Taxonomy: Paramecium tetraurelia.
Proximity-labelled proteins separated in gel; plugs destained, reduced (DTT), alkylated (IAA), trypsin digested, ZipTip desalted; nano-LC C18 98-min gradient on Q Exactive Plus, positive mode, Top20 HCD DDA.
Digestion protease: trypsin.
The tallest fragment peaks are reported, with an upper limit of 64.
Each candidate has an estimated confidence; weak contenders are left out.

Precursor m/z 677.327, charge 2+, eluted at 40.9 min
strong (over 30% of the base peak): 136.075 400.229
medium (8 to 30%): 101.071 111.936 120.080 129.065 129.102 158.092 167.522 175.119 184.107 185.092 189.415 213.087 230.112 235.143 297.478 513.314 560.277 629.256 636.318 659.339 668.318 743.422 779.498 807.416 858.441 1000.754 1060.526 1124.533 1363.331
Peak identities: 101.071 is a(1), 120.080 is immonium F, 158.092 is y(1)-NH3, 175.119 is y(1), 213.087 is b(2)-NH3, 230.112 is b(2), 400.229 is y(3), 513.314 is y(4), 668.318 is parent-H2O^2, 743.422 is y(6)-CH4SO, 807.416 is y(6), 858.441 is y(7)-CH4SO, 1124.533 is y(9)
Best hit: QTTTDFM(ox)IPQR
Chance of being right: 99%
Formula: C57H92N16O20S
Theoretical neutral mass: 1352.6395 Da
Share of listed intensity explained: 49%
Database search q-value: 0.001